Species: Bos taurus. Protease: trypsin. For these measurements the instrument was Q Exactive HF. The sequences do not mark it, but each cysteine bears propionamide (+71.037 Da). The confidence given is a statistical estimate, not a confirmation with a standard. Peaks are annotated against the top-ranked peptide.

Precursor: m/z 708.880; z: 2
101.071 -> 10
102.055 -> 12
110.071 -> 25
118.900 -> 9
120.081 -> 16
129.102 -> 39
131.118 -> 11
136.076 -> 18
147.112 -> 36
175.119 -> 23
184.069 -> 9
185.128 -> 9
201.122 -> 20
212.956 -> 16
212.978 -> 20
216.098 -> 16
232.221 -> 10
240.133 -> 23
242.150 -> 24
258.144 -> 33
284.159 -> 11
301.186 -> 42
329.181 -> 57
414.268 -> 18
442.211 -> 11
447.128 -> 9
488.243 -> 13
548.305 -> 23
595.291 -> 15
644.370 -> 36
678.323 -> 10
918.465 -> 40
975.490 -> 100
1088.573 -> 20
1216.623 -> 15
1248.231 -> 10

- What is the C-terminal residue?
  It is lysine (K).

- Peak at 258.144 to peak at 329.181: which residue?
  The gap amounts to 71.037; the matching residue is alanine (A) at residue mass 71.037.

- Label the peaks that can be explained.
  129.102 = y1-H2O | 147.112 = y1 | 185.128 = internal-AI | 201.122 = b2 | 216.098 = internal-SGA | 240.133 = b3-H2O | 242.150 = internal-GAI | 258.144 = b3 | 301.186 = a4 | 329.181 = b4 | 442.211 = internal-IGPC | 488.243 = y9^2 | 548.305 = y5 | 918.465 = y8 | 975.490 = y9 | 1088.573 = y10 | 1216.623 = y12

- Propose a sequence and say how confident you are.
  ISGAIGPCVSLNSK (firm, 99%)

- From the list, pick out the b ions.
  b2, b3 and b4.